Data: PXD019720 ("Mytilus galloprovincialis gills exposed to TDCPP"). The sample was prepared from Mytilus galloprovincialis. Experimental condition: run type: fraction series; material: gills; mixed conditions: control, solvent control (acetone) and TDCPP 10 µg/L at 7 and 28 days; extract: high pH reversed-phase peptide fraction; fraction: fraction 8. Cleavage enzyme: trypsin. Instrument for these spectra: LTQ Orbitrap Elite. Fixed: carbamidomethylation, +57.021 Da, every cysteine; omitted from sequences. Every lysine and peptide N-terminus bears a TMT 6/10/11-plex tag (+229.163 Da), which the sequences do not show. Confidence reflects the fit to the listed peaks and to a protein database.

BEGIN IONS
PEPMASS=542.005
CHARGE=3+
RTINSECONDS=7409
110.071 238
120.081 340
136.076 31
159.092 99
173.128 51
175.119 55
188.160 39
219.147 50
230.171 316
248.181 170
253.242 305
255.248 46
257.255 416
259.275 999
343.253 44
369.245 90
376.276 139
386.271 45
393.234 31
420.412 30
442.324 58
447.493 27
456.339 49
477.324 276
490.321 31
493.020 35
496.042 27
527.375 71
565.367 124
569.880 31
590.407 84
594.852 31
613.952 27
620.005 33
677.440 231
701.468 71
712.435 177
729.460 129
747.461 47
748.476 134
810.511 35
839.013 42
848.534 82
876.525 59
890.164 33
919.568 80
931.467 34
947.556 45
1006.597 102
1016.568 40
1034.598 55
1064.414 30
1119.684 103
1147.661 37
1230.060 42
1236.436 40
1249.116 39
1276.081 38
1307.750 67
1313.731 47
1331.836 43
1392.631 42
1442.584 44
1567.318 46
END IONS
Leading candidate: RPVFFASLTK (near certain, 99%)
Chemical formula: C72[13C]8H128N16[15N]2O17; Calculated monoisotopic mass: 1622.9914 Da; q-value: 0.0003; Precursor neutral mass: 1622.993 Da
Annotated peaks:
  120.081 imm. F
  230.171 intact tag
  477.324 y2
  677.440 y4
  712.435 b4-NH3
  376.276 y1
  748.476 y5
  729.460 b4
  565.367 b3-NH3
  1006.597 a7
  590.407 y3
  848.534 a5
  701.468 a4
  876.525 b5
  1034.598 b7
  386.271 b1